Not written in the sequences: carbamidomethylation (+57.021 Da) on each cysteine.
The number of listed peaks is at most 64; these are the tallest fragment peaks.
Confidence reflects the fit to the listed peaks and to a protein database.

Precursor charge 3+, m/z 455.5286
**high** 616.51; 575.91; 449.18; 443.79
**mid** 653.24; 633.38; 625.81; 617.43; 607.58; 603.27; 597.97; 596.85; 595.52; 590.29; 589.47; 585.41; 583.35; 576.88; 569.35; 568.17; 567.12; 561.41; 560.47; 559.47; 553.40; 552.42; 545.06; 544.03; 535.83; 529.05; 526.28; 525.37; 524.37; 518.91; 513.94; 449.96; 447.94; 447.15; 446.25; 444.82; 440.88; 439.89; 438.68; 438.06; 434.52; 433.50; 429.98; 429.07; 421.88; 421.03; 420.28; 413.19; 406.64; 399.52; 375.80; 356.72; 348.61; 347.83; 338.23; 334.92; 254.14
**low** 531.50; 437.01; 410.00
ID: NMHEAEEWYR - fairly high
Elemental formula: C59H81N17O19S
Calculated monoisotopic mass: 1363.5615 Da
Precursor mass error: +1.8 ppm
Share of listed intensity explained: 13%
Bond coverage: 6 of 9
Protein: Glial fibrillary acidic protein (GFAP, P14136)
Taxon: Homo sapiens
Measured neutral mass: 1363.564 Da
Cleavage: one end was not made by the enzyme
Residues whose order the peaks leave open: H3-A5, Y9-R10
What each peak is:
338.23,y2
356.72,b6^2
421.03,b7^2
524.37,y3
560.47,y8^2
583.35,b5
625.81,y9^2
653.24,y4

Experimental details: The sample was sourced from Homo sapiens. The sample: material: epiretinal membrane; clinical group: idiopathic epiretinal membrane. The digest was prepared with trypsin. Acquisition details: instrument Orbitrap Fusion, fragmentation CID. The fragment scans are low resolution (about ±0.5 m/z).